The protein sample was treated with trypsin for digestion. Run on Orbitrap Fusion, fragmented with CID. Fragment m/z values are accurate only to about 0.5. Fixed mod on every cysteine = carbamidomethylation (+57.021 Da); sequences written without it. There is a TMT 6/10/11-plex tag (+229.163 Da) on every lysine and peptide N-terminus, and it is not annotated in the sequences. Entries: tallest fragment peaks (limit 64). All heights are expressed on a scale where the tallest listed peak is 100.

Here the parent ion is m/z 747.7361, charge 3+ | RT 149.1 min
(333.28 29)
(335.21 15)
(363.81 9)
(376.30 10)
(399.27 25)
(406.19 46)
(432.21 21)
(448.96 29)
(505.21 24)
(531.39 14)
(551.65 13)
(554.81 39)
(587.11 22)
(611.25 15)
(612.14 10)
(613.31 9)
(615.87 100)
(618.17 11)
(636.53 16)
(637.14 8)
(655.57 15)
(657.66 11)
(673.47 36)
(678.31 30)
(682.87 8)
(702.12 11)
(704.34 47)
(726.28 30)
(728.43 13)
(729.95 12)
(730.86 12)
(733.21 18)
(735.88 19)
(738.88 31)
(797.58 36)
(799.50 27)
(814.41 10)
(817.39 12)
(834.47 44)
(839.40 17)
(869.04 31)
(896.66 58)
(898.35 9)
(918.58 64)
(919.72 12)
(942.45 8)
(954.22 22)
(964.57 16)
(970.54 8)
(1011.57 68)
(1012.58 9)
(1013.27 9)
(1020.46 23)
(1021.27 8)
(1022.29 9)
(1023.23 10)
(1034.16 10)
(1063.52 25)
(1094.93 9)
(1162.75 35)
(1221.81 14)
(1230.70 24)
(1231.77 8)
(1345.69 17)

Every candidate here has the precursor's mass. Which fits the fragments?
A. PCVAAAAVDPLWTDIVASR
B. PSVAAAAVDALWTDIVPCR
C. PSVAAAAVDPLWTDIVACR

Answer: C, PSVAAAAVDPLWTDIVACR. The counts of b and y ions that match are 6 for A, 12 for B and 17 for C.

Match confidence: 99%
Fragment annotation:
mz,ion
335.21,y(2)
406.19,y(3)
505.21,y(4)
618.17,y(5)
733.21,y(6)
834.47,y(7)
1020.46,y(8)
1230.70,y(10)
615.87,y(10)(2+)
1345.69,y(11)
673.47,y(11)(2+)
655.57,b(5)
726.28,b(6)
797.58,b(7)
896.66,b(8)
1011.57,b(9)
554.81,b(10)(2+)
1221.81,b(11)
611.25,b(11)(2+)
704.34,b(12)(2+)
869.04,b(15)(2+)
918.58,b(16)(2+)
954.22,b(17)(2+)
1034.16,b(18)(2+)
817.39,y(7)-NH3
1012.58,b(9) 13C
1021.27,y(8) 13C
1231.77,y(10) 13C